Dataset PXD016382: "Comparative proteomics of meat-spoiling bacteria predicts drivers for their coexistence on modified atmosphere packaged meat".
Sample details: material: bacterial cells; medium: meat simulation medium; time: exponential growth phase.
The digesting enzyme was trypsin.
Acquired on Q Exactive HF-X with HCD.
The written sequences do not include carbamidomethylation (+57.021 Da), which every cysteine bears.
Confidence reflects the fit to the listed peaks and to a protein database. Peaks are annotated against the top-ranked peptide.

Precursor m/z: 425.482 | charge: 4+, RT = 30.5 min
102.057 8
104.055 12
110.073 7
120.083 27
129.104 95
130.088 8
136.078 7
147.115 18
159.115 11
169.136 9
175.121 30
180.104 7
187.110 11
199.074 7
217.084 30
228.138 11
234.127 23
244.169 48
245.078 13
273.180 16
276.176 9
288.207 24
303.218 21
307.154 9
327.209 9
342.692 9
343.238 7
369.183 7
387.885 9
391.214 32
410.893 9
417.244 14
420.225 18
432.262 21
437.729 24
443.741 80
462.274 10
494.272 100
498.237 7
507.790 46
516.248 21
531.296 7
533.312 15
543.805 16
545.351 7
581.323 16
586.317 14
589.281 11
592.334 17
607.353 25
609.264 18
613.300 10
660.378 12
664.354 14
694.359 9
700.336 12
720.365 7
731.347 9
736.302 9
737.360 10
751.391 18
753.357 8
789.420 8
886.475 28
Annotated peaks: immonium E = 102.057, y1+ = 175.121, y2+ = 288.207, b6++ = 307.154, y7++ = 437.729, y8++ = 494.272, b5-H2O+ = 498.237, b5+ = 516.248, y9++ = 543.805, y10++ = 592.334, b6+ = 613.300, b7-H2O+ = 694.359
Candidates, best first:
- SGKQDPVIGRDEEIR - very high
PTMs: none
Elemental formula: C70H119N23O26
Calculated monoisotopic mass: 1697.8697 Da
Share of listed intensity explained: 23%
Bond coverage: 6 of 14
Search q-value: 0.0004
Precursor neutral mass: 1697.899 Da
Another precursor seems to contribute: NFKPEDIEKR (3+), giving y2+ = 303.218, y3+ = 432.262, y4+ = 545.351, y5+ = 660.378, b6+ = 731.347, y6+ = 789.420, y7+ = 886.475